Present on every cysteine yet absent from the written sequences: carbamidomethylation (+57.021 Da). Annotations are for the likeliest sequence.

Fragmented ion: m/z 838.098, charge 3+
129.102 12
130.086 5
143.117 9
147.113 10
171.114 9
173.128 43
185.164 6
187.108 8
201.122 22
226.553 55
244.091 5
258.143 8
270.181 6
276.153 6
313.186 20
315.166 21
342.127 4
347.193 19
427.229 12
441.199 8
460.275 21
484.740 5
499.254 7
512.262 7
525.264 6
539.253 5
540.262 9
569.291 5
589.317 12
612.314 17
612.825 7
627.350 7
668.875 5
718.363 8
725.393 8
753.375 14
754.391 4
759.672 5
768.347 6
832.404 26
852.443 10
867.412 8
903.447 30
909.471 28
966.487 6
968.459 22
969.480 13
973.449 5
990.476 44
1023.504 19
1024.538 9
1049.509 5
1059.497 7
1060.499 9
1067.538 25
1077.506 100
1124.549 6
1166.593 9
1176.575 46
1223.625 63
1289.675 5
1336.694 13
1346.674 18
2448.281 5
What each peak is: 129.102 y1-H2O; 130.086 y1-NH3; 143.117 internal GI-CO; 147.113 y1; 171.114 internal GI; 173.128 a2; 187.108 internal VS; 201.122 b2; 244.091 internal NE; 258.143 y2-H2O; 270.181 internal VGI; 276.153 y2; 313.186 internal PSK; 315.166 b3; 342.127 internal PDE; 347.193 y3; 427.229 internal NPSK; 441.199 internal PDEV; 460.275 y4; 484.740 b9++; 499.254 b5; 525.264 b10-H2O++; 539.253 y10++; 589.317 y5; 612.314 b12++; 627.350 b6; 718.363 y6; 832.404 y7; 903.447 y8; 968.459 b9; 973.449 y9-NH3; 990.476 y9; 1049.509 b10-H2O; 1059.497 y10-H2O; 1060.499 y10-NH3; 1067.538 b10; 1077.506 y10; 1166.593 b11; 1176.575 y11; 1223.625 b12; 1289.675 y12; 1336.694 b13; 1346.674 y13
Matches:
1. SINPSKPDEVVGIVSSANEELAEK, confident, 99%
Elemental formula: C107H178N28O41; Observed mass: 2511.272 Da

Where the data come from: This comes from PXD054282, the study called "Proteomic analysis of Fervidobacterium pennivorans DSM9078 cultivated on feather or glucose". Sample origin: Fervidobacterium pennivorans DSM 9078. The sample: strain: DSM 9078; genome: CP003260. The enzyme used for digestion was trypsin. MS instrument: Orbitrap Exploris 480.